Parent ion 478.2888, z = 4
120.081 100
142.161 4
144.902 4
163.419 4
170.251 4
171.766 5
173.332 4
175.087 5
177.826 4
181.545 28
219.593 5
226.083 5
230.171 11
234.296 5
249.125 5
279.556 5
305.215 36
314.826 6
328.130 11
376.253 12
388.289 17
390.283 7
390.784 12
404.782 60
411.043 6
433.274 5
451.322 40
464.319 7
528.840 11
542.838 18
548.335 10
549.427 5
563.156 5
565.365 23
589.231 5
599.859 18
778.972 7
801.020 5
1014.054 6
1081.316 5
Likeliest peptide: [+304.2071]-AK[+304.2071]FENFNK[+304.2071], 0.99
Modifications: a TMTpro tag on the N-terminus, a TMTpro tag on K2 and a TMTpro tag on K8; Elemental formula: C70[13C]21H143N15[15N]6O22; Monoisotopic mass: 1909.1243 Da; Error: +0.9 ppm; Matched intensity: 60%; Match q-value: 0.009; Protein match: Neurofascin (Nfasc, Q810U3); Residues: 292-299; Organism: Mus musculus; Measured neutral mass: 1909.126 Da
Explained peaks: imm F (120.081), intact tag (305.215), b1 (376.253), b2++ (404.782), y1 (451.322), b4++ (542.838), y2-NH3 (548.335), y2 (565.365), b5++ (599.859)

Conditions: In terms of species, the sample is from Mus musculus. The sample: strain: Ts65Dn x B6C3F1 offspring; material: cerebral cortex synaptic fraction; extract: Triton-insoluble synaptic fraction. Proteolysis was carried out with trypsin. MS/MS acquired on Orbitrap Fusion.